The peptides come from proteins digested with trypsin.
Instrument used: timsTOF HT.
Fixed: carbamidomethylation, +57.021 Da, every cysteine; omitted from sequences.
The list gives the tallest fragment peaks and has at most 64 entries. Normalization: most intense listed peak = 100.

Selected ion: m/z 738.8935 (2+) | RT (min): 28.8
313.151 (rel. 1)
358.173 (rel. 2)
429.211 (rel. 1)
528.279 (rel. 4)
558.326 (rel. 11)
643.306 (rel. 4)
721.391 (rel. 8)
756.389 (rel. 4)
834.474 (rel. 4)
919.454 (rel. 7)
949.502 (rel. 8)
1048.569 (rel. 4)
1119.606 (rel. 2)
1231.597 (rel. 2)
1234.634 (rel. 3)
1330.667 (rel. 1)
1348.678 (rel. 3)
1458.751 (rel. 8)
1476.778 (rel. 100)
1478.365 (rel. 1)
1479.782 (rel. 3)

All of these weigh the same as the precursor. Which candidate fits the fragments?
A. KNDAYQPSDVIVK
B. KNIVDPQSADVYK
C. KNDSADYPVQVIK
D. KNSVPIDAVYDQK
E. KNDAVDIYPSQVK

KNDAVDIYPSQVK, labeled E. The b and y ion matches total 8 for A, 3 for B, 5 for C, 3 for D and 16 for E.

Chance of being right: 0.99
Fragment ions:
y5	558.326
y6	721.391
y7	834.474
y8	949.502
y9	1048.569
y10	1119.606
y11	1234.634
y12	1348.678
b3	358.173
b4	429.211
b5	528.279
b6	643.306
b7	756.389
b8	919.454
b11	1231.597
b12	1330.667
b6-H2O 2+	313.151
prec	1476.778